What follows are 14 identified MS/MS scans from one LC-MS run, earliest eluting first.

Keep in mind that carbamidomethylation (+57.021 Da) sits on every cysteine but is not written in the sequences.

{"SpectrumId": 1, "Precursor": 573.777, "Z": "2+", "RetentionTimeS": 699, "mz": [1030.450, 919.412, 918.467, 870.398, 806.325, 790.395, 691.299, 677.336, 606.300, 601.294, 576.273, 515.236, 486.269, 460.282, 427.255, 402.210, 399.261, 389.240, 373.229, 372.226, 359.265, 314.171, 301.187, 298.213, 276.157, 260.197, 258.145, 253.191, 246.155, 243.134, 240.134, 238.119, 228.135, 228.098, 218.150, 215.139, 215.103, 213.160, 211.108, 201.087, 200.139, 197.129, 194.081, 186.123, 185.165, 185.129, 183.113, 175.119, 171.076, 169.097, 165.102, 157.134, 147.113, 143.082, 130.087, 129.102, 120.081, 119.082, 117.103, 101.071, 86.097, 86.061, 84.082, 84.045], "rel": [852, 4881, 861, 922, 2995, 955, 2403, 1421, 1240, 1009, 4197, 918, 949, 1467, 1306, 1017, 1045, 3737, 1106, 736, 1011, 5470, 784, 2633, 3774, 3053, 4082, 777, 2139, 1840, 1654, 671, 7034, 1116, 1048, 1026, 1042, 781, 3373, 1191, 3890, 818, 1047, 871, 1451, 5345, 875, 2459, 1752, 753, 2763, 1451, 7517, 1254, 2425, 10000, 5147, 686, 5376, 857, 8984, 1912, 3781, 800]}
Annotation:
* 84.045 = Imm-E-H2O
* 86.097 = Imm-L/I
* 101.071 = Imm-Q
* 175.119 = y1
* 200.139 = a2
* 211.108 = b2-NH3
* 228.135 = b2
* 246.155 = y2
* 515.236 = y10-H2O²⁺
* 576.273 = y6
* 691.299 = y7
* 806.325 = y8
* 919.412 = y9
* 1030.450 = y10-NH3
Candidates:
#1 VQIDDGSGEAR [high, 99%]
Bonds covered: 6 of 10 | Protein match: Complement C3 (C3, A0ABI8ASK7) | Taxon: Felis catus | Order not shown by the fragments: V1-Q2, G6-E9

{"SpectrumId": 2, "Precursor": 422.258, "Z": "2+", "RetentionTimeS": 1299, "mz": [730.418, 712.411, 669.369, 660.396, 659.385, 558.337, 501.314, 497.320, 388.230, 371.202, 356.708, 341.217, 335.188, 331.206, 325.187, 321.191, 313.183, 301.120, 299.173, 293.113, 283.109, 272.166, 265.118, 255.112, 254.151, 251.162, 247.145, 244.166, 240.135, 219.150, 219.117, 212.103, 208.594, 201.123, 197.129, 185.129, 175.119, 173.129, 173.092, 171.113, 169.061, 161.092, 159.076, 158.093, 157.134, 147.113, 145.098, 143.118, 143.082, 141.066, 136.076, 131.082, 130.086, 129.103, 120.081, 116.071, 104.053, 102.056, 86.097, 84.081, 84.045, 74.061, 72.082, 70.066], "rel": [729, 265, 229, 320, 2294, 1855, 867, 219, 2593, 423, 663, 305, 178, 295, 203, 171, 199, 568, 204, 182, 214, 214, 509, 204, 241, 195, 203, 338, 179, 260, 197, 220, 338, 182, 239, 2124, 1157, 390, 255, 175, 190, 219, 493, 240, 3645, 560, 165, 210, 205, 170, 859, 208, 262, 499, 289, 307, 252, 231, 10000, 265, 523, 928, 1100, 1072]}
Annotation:
* 72.082 = Imm-V
* 74.061 = Imm-T
* 86.097 = Imm-L/I
* 131.082 = TG-CO internal
* 141.066 = TG-H2O internal
* 143.118 = GL-CO internal
* 145.098 = AT-CO internal
* 157.134 = a2
* 158.093 = y1-NH3
* 159.076 = TG internal
* 171.113 = GL internal
* 173.092 = AT internal
* 175.119 = y1
* 185.129 = b2
* 251.162 = y5²⁺
* 321.191 = y7-H2O²⁺
* 325.187 = b4-H2O
* 331.206 = y3
* 356.708 = y8-H2O²⁺
* 371.202 = y4-NH3
* 388.230 = y4
* 501.314 = y5
* 558.337 = y6
* 659.385 = y7
* 712.411 = y8-H2O
* 730.418 = y8
Candidates:
#1 LATGLGGVR [high, 99%]
Bonds covered: 7 of 8 | Protein match: Ig-like domain-containing protein (OPCML, A0ABI7ZQ44) | Taxon: Felis catus | Order not shown by the fragments: G7-V8

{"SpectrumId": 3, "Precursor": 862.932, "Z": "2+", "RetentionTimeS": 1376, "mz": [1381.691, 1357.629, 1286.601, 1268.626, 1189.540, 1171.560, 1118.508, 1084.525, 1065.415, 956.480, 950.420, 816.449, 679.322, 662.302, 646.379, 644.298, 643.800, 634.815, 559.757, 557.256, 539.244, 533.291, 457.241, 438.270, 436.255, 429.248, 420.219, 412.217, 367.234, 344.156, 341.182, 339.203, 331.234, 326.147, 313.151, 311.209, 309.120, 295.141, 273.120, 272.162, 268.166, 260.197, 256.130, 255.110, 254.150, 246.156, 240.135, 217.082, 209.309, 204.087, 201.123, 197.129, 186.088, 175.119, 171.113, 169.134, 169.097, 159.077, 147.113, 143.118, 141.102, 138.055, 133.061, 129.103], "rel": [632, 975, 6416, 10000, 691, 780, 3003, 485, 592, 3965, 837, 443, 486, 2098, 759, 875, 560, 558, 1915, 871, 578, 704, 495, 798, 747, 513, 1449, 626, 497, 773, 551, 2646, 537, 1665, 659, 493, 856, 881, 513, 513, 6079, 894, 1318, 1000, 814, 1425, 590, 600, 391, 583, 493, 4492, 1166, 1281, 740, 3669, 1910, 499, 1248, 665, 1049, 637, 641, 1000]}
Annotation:
* 175.119 = y1
* 186.088 = b2
* 254.150 = SAL-H2O internal
* 255.110 = b3-H2O
* 256.130 = PAS internal
* 272.162 = SAL internal
* 273.120 = b3
* 295.141 = PSQ-H2O internal
* 313.151 = PSQ internal
* 326.147 = b4-H2O
* 344.156 = b4
* 429.248 = a5
* 457.241 = b5
* 634.815 = y13²⁺
* 956.480 = y10
* 1084.525 = y11
* 1171.560 = y12
* 1268.626 = y13
* 1381.691 = y14
Candidates:
#1 GQSALPSQPASTSGPSPR [fairly high, 90%]
Bonds covered: 8 of 17 | Protein match: J domain-containing protein (DNAJB6, A0ABI7VRL3) | Taxon: Felis catus | Order not shown by the fragments: G1-Q2, P9-P17
Probable co-eluting peptide: AVPVAPAPASPGSSDSSAR [z=2] - b2 171.113, y2 246.156, b3 268.166, b4 367.234, y4 420.219, b5 438.270, y10 950.420, y12 1118.508, y13 1189.540, y14 1286.601, y15 1357.629

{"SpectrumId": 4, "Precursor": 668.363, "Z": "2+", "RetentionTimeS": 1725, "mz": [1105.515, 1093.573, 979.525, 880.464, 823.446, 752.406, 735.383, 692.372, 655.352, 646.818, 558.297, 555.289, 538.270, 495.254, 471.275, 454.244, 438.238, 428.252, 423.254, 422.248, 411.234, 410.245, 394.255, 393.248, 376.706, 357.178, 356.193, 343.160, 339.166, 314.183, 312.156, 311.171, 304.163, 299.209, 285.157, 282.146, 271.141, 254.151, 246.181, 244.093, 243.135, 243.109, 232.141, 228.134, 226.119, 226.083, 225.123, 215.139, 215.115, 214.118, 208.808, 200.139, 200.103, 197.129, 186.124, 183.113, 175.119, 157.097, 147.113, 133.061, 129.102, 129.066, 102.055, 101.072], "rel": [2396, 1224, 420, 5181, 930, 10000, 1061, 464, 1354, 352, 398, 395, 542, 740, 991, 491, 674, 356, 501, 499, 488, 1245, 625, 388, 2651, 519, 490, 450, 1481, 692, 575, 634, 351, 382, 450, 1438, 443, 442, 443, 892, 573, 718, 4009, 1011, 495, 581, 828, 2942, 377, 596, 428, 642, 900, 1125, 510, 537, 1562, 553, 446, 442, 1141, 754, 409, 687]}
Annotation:
* 101.072 = GA-CO internal
* 102.055 = a1
* 129.066 = GA internal
* 129.102 = GV-CO internal
* 157.097 = GV internal
* 175.119 = y1
* 200.103 = GAA internal
* 214.118 = GGV internal
* 215.139 = a2
* 225.123 = b2-H2O
* 226.119 = GAP internal
* 228.134 = IGG internal
* 243.135 = b2
* 271.141 = GGVG internal
* 282.146 = b3-H2O
* 285.157 = GVGA internal
* 339.166 = b4-H2O
* 357.178 = b4
* 376.706 = y8²⁺
* 438.238 = b5-H2O
* 454.244 = y5-NH3
* 471.275 = y5
* 495.254 = b6-H2O
* 558.297 = y6
* 655.352 = y7
* 735.383 = y8-NH3
* 752.406 = y8
* 823.446 = y9
* 880.464 = y10
* 979.525 = y11
* 1093.573 = y13
Candidates:
#1 EIGGVGAPPSPGAAR [high, 99%]
Bonds covered: 9 of 14 | Protein match: phosphoinositide 5-phosphatase (SYNJ1, A0ABI7XMD3) | Taxon: Felis catus | Order not shown by the fragments: E1-I2, P11-A14

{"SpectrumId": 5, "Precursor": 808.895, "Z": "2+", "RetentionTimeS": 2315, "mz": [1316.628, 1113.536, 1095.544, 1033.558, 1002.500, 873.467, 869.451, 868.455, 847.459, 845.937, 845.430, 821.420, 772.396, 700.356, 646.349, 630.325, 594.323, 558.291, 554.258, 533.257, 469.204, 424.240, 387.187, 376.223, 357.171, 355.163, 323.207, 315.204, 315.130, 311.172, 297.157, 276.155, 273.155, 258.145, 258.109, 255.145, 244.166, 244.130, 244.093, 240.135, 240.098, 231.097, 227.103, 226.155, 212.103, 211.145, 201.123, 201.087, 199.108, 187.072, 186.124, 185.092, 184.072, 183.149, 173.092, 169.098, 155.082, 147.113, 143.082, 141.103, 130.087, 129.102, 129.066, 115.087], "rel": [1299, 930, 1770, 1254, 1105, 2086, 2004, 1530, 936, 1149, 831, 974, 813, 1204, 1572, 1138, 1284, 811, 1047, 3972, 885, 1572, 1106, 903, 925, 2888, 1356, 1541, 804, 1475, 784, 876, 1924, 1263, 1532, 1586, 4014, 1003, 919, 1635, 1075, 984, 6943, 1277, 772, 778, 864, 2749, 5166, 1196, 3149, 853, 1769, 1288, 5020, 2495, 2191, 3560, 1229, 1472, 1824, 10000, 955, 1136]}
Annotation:
* 129.102 = y1-H2O
* 130.087 = y1-NH3
* 147.113 = y1
* 184.072 = b3-H2O
* 258.145 = y2-H2O
* 276.155 = y2
* 387.187 = y3-H2O
* 469.204 = b6-H2O
* 533.257 = y5
* 873.467 = y9
* 1002.500 = y10
* 1113.536 = y11-NH3
* 1316.628 = y13
Candidates:
#1 GSGVGEQEGGLIGAEEK [fairly high, 90%]
Bonds covered: 6 of 16 | Protein match: Amyloid beta precursor like protein 2 (APLP2, A0ABI7Y515) | Taxon: Felis catus | Order not shown by the fragments: G1-V4, G5-Q7, G9-I12, G13-E15

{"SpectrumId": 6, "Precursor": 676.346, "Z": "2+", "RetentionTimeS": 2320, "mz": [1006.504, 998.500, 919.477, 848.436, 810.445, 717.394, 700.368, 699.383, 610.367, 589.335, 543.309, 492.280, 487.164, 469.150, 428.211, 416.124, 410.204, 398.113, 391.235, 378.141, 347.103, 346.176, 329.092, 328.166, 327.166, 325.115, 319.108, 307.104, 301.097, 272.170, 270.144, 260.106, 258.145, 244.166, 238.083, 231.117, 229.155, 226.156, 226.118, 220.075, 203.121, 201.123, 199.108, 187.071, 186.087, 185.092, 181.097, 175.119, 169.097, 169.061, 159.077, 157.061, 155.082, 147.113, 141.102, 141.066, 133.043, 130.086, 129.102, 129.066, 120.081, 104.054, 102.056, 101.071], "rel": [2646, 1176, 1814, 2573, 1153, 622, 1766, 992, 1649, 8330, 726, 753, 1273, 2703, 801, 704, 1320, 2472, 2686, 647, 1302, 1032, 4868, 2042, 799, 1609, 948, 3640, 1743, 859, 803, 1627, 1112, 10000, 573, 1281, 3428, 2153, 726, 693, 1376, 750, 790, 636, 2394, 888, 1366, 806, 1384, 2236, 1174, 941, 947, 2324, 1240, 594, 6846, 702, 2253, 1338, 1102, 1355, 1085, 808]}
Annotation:
* 101.071 = a2
* 102.056 = Imm-E
* 104.054 = Imm-M
* 129.066 = b2
* 175.119 = y1
* 186.087 = b3
* 272.170 = y2
* 610.367 = y6
* 810.445 = y8
* 998.500 = y10
Candidates:
#1 GAGPAGMAEPAAVPR [fairly high, 90%]
Bonds covered: 7 of 14 | Protein match: non-specific serine/threonine protein kinase (WNK2, A0ABI7X287) | Taxon: Felis catus | Order not shown by the fragments: G1-A2, P4-A5, G6-M7, A8-E9, P10-V13
Probable co-eluting peptide: EGCSAMQPTFPK [z=2] - y1 147.113, b2 187.071, y2 244.166, b3 347.103, y3 391.235, y4 492.280, y5 589.335, y6 717.394, y7 848.436, y9 1006.504

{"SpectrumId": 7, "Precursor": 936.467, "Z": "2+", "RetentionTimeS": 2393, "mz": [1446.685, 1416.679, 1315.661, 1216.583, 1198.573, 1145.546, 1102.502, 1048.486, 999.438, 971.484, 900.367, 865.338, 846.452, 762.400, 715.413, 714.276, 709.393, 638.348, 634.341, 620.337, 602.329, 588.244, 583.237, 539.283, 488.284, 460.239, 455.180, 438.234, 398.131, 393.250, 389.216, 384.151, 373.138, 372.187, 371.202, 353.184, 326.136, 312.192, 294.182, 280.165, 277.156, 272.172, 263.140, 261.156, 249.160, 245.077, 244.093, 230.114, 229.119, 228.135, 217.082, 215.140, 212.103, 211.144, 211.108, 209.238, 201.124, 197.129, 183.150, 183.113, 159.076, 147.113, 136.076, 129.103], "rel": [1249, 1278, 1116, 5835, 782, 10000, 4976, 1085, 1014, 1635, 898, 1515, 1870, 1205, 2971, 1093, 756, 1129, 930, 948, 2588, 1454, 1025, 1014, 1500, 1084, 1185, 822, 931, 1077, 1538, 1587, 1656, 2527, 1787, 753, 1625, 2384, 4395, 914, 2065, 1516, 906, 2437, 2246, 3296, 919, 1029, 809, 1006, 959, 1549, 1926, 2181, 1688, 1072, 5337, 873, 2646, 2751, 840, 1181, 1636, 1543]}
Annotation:
* 129.103 = y1-H2O
* 147.113 = y1
* 159.076 = b2
* 294.182 = PLT-H2O internal
* 312.192 = PLT internal
* 384.151 = PGND internal
* 438.234 = b5-H2O
* 539.283 = b6-H2O
* 634.341 = y6
* 638.348 = b7-H2O
* 709.393 = b8-H2O
* 762.400 = y7
* 1048.486 = y10
* 1145.546 = y11
* 1198.573 = y12-H2O
* 1216.583 = y12
* 1315.661 = y13
Candidates:
#1 TGSPLTVAPGNDQSATEVK [high, 99%]
Bonds covered: 8 of 18 | Protein match: SH3-containing GRB2-like protein 3-interacting protein 1 (SGIP1, A0ABI7Z037) | Taxon: Felis catus | Order not shown by the fragments: T1-G2, S3-T6, G10-D12, S14-V18

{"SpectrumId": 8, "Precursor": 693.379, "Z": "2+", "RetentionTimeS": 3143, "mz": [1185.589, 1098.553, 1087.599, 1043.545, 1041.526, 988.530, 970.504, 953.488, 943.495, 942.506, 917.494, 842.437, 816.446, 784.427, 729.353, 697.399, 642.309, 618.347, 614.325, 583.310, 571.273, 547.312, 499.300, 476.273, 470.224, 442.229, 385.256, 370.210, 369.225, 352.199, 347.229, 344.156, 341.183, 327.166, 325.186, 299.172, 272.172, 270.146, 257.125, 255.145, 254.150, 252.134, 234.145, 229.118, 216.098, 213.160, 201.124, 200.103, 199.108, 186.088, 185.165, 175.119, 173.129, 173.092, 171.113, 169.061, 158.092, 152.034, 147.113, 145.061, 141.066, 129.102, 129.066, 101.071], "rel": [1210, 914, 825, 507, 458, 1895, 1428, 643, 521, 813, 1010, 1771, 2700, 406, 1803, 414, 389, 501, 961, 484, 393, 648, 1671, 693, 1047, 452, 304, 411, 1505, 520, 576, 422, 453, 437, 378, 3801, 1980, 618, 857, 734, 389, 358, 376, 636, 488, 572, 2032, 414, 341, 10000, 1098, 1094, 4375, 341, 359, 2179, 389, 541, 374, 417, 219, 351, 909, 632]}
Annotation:
* 101.071 = Imm-Q
* 129.102 = y1-H2O
* 147.113 = y1
* 158.092 = a2
* 169.061 = b2-NH3
* 171.113 = VA internal
* 173.092 = AT internal
* 173.129 = LS-CO internal
* 185.165 = LV-CO internal
* 186.088 = b2
* 199.108 = TP internal
* 201.124 = LS internal
* 213.160 = LV internal
* 234.145 = y2
* 252.134 = ATP-H2O internal
* 270.146 = ATP internal
* 299.172 = b3
* 341.183 = PTAA internal
* 347.229 = y3
* 470.224 = PTAAE internal
* 476.273 = y4
* 547.312 = y5
* 583.310 = PTAAEL internal
* 618.347 = y6
* 816.446 = y8
* 917.494 = y9
* 988.530 = y10
* 1087.599 = y11
Candidates:
#1 GQLVATPTAAELSK [high, 99%]
Bonds covered: 11 of 13 | Protein match: NADH dehydrogenase [ubiquinone] flavoprotein 3, mitochondrial (NDUFV3, A0ABI7ZLT0) | Taxon: Felis catus | Order not shown by the fragments: G1-Q2, P7-T8

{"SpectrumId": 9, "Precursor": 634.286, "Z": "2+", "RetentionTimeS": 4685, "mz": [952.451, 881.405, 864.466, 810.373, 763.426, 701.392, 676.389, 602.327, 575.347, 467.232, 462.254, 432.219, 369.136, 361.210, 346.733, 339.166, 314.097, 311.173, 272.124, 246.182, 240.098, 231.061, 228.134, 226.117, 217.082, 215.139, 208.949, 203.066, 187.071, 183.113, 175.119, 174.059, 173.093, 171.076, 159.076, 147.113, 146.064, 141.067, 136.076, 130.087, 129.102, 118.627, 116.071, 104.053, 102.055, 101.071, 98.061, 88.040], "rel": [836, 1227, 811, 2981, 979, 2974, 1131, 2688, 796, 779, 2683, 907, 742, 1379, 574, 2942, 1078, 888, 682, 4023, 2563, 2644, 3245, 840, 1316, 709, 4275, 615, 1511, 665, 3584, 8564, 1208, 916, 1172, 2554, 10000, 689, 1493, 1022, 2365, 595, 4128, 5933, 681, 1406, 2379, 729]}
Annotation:
* 88.040 = Imm-D
* 104.053 = Imm-M
* 129.102 = y1-H2O
* 130.087 = y1-NH3
* 146.064 = a1
* 147.113 = y1
* 174.059 = b1
* 203.066 = DD-CO internal
* 215.139 = TL internal
* 217.082 = DT internal
* 231.061 = DD internal
* 246.182 = y2
* 361.210 = y3
* 462.254 = y4
* 575.347 = y5
* 676.389 = y6
* 763.426 = y7
* 864.466 = y8
Candidates:
#1 [+42.0106]-MDDTSTLTDVK [high, 99%]
Bonds covered: 9 of 10 | Protein match: Thiopurine S-methyltransferase (TPMT, Q6EIC1) | Taxon: Felis catus | Order not shown by the fragments: none

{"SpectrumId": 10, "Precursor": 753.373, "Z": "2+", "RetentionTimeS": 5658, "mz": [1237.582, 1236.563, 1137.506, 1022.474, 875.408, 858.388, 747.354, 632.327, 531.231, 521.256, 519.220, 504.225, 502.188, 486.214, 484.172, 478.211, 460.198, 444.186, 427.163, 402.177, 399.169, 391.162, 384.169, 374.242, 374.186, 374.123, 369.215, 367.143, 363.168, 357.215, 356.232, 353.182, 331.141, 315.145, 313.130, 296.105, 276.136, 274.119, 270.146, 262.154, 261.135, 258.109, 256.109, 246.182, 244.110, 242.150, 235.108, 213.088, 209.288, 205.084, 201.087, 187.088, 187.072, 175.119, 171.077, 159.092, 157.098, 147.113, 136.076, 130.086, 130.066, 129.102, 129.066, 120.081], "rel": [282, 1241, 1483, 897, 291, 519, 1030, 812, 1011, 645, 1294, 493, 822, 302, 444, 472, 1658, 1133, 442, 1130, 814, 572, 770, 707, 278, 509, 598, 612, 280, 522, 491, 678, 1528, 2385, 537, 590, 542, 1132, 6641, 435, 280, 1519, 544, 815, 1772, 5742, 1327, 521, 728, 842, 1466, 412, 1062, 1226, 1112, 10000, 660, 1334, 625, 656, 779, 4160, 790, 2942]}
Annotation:
* 120.081 = Imm-F
* 129.102 = y1-H2O
* 130.086 = y1-NH3
* 147.113 = y1
* 171.077 = b2
* 242.150 = a3
* 246.182 = y2
* 270.146 = b3
* 356.232 = y3-H2O
* 357.215 = y3-NH3
* 369.215 = b4
* 374.123 = DEE internal
* 374.186 = y6²⁺
* 374.242 = y3
* 391.162 = DFQ internal
* 632.327 = y5
* 747.354 = y6
* 858.388 = y7-NH3
* 875.408 = y7
* 1022.474 = y8
* 1137.506 = y9
* 1236.563 = y10
Candidates:
#1 [+42.0106]-AGVVDFQDEEQVK [fairly high, 90%]
Bonds covered: 10 of 12 | Protein match: Cytochrome c oxidase assembly factor 7 (COA7, A0ABI7Z686) | Taxon: Felis catus | Order not shown by the fragments: A1-G2

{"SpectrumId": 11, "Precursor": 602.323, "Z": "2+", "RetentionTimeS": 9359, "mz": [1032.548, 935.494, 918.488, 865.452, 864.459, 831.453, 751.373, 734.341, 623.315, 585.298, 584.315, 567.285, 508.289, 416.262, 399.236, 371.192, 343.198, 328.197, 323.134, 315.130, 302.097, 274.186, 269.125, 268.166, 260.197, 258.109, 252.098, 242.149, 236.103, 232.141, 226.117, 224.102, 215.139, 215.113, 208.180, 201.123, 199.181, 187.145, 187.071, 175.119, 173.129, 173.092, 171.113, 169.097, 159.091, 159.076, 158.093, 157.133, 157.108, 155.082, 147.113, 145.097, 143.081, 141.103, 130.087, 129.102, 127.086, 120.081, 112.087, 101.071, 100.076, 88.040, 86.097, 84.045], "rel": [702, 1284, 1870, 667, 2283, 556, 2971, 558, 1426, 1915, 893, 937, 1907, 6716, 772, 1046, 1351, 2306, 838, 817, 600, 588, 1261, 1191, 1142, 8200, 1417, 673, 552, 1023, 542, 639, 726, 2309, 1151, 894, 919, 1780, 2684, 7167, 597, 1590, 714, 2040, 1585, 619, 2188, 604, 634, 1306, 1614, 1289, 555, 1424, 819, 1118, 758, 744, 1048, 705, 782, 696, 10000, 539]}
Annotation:
* 84.045 = Imm-Q-NH3
* 86.097 = Imm-L/I
* 88.040 = Imm-D
* 101.071 = Imm-Q
* 112.087 = Imm-R-NH3
* 157.108 = y1-H2O
* 158.093 = y1-NH3
* 175.119 = y1
* 226.117 = GPA internal
* 252.098 = b3-NH3
* 269.125 = b3
* 274.186 = y2
* 315.130 = QDA internal
* 323.134 = b4-NH3
* 508.289 = y4
* 623.315 = y5
* 734.341 = y6-NH3
* 751.373 = y6
* 864.459 = y7
* 935.494 = y8
* 1032.548 = y9
Candidates:
#1 NGPALQDAYVR [fairly high, 90%]
Bonds covered: 8 of 10 | Order not shown by the fragments: N1-G2, A8-Y9

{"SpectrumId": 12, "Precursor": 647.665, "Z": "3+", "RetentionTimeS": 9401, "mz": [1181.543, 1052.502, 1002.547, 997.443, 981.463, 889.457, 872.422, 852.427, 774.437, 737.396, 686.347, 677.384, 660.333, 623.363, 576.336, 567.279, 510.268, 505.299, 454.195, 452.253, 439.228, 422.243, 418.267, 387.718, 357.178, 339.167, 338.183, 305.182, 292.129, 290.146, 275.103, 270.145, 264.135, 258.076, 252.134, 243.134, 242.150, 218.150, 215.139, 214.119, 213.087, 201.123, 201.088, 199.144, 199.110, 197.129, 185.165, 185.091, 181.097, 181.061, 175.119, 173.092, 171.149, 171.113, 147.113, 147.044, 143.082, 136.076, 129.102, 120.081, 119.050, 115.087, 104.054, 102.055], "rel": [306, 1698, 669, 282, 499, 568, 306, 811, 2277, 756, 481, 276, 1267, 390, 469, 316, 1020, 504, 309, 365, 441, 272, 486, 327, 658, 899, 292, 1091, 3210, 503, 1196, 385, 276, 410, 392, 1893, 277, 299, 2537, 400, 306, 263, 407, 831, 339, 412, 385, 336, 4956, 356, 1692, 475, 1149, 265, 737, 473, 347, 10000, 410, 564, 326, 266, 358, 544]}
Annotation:
* 115.087 = a2
* 120.081 = Imm-F
* 143.082 = b2
* 175.119 = y1
* 181.097 = y3²⁺
* 214.119 = b3
* 290.146 = y2
* 660.333 = y6
Candidates:
#1 AAAFVTSPPINPDPTTADR [fairly high, 90%]
Bonds covered: 6 of 18 | Protein match: Dihydropyrimidinase like 4 (DPYSL4, A0ABI7X607) | Taxon: Felis catus | Order not shown by the fragments: F4-D13, P14-T16

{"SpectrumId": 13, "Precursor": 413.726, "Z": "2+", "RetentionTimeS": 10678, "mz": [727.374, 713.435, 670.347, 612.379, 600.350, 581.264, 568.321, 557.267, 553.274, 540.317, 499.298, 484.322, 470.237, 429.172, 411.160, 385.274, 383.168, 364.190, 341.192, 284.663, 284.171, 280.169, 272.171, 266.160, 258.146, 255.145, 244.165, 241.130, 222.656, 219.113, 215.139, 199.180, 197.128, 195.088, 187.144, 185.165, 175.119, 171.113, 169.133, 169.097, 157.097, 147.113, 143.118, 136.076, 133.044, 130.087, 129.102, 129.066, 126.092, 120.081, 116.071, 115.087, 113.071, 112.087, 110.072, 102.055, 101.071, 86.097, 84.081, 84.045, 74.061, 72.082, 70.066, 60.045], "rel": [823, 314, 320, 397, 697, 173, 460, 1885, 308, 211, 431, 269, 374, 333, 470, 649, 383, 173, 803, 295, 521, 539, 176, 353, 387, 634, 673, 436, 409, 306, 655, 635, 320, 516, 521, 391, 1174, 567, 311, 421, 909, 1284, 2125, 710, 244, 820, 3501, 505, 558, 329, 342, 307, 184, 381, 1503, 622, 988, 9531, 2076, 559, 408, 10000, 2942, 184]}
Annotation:
* 60.045 = Imm-S
* 72.082 = Imm-V
* 84.045 = Imm-E-H2O
* 84.081 = Imm-K-NH3
* 86.097 = Imm-L/I
* 102.055 = Imm-E
* 110.072 = Imm-H
* 129.102 = a2
* 130.087 = y1-NH3
* 143.118 = GI-CO internal
* 147.113 = y1
* 157.097 = b2
* 171.113 = GI internal
* 195.088 = GH internal
* 258.146 = GIS internal
* 266.160 = y2-H2O
* 284.171 = y2
* 341.192 = y3
* 364.190 = y7²⁺
* 411.160 = SEGH internal
* 470.237 = y4
* 557.267 = y5
* 670.347 = y6
* 727.374 = y7
Candidates:
#1 VGISEGHK [high, 99%]
Bonds covered: 7 of 7 | Protein match: ATP-dependent 6-phosphofructokinase (PFKP, A0ABI7YTJ9) | Taxon: Felis catus | Order not shown by the fragments: none

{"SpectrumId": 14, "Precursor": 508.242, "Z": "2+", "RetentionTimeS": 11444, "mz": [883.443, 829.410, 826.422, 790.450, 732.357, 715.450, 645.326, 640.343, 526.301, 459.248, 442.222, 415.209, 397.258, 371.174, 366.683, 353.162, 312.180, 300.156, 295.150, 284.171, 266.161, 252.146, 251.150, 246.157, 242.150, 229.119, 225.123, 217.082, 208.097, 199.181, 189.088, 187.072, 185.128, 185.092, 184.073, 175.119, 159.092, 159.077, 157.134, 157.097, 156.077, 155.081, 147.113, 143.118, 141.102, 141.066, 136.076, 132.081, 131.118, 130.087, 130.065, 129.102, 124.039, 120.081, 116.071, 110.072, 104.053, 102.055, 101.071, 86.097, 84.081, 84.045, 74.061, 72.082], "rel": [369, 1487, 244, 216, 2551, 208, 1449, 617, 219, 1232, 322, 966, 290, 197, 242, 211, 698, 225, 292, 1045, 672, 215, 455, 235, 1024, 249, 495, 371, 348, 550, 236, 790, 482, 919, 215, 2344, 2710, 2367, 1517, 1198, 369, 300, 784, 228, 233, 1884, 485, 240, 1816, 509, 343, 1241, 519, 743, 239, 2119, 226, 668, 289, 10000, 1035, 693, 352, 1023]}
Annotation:
* 84.045 = Imm-E-H2O
* 102.055 = Imm-E
* 110.072 = Imm-H
* 120.081 = Imm-F
* 159.077 = a2
* 159.092 = Imm-W
* 175.119 = y1
* 187.072 = b2
* 295.150 = y2-NH3
* 312.180 = y2
* 353.162 = PSW-H2O internal
* 366.683 = y5²⁺
* 371.174 = PSW internal
* 415.209 = y6²⁺
* 442.222 = y3-NH3
* 459.248 = y3
* 645.326 = y4
* 732.357 = y5
* 829.410 = y6
Candidates:
#1 GEPSWFHR [high, 99%]
Bonds covered: 6 of 7 | Protein match: Transgelin (TAGLN3, A0ABI7XER0) | Taxon: Felis catus | Order not shown by the fragments: G1-E2
Probable co-eluting peptide: LQALDTGWNELHK [z=3] - y1 147.113, b2 242.150, y2 284.171, y3 397.258, y4 526.301, y5 640.343, y6 826.422, y7 883.443

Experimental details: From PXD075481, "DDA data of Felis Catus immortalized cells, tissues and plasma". The sample derives from Felis catus. Recorded for this sample: material: brain tissue; health: healthy. Proteolytic enzyme: trypsin. Instrument: Q Exactive HF; fragmentation: HCD.